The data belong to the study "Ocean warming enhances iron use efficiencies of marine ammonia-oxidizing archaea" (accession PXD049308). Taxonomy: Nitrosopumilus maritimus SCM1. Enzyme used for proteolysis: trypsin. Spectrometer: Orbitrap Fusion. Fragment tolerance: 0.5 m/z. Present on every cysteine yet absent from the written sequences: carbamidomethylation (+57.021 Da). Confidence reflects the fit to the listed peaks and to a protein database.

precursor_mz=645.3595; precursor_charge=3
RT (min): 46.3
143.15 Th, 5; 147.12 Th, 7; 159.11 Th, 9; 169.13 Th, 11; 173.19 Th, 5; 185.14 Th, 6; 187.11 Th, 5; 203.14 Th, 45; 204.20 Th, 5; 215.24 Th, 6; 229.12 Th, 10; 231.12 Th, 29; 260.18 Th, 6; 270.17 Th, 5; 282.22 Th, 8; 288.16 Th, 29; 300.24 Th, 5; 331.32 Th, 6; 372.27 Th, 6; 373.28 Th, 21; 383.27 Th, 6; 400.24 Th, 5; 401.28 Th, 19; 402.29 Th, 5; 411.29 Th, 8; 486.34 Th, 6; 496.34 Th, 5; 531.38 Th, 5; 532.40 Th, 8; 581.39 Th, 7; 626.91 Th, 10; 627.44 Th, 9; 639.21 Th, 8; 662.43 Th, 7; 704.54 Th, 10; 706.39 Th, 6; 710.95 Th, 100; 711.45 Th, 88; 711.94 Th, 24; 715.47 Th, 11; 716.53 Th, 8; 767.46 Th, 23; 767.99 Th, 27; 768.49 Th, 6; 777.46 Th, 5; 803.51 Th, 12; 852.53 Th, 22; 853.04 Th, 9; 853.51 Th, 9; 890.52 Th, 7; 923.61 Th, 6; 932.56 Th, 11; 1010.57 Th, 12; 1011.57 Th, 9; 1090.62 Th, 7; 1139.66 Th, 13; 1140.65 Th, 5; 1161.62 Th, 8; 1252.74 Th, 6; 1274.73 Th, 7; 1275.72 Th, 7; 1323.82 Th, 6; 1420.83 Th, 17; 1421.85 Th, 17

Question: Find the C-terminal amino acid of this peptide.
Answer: Lysine, symbol K.

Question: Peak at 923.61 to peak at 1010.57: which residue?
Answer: Between the peaks lies a gap of 86.96, matching serine (S), for which the residue mass is 87.03.

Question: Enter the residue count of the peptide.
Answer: Number of residues: 19.

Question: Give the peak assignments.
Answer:
m/z 147.12: y1
m/z 203.14: a2
m/z 231.12: b2
m/z 270.17: b3-18
m/z 288.16: b3
m/z 331.32: y3
m/z 373.28: a4
m/z 383.27: b4-18
m/z 401.28: b4
m/z 402.29: b4 isotope
m/z 486.34: a5
m/z 496.34: b5-18
m/z 531.38: y5
m/z 626.91: y12^2+
m/z 662.43: y13^2+
m/z 710.95: y14^2+
m/z 715.47: y7
m/z 767.46: y15^2+ or a8
m/z 777.46: b8-18
m/z 852.53: y8
m/z 923.61: y9
m/z 1010.57: y10
m/z 1139.66: y11
m/z 1140.65: y11 isotope
m/z 1252.74: y12
m/z 1323.82: y13
m/z 1420.83: y14
m/z 1421.85: y14 isotope

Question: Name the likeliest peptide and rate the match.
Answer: {"TEGIIPALESAHAIAEAIK": "very strong"}

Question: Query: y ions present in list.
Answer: y1, y3, y5, y7, y8, y9, y10, y11, y12, y13 and y14.

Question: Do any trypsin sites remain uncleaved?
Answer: Zero missed sites.

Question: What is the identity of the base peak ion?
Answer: m/z 710.95 is assigned as y14^2+, that is, the last 14 residues (PALESAHAIAEAIK), charge 2+.

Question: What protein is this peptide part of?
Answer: Tryptophan synthase beta chain (trpB, A9A2A0), residues 341 to 359.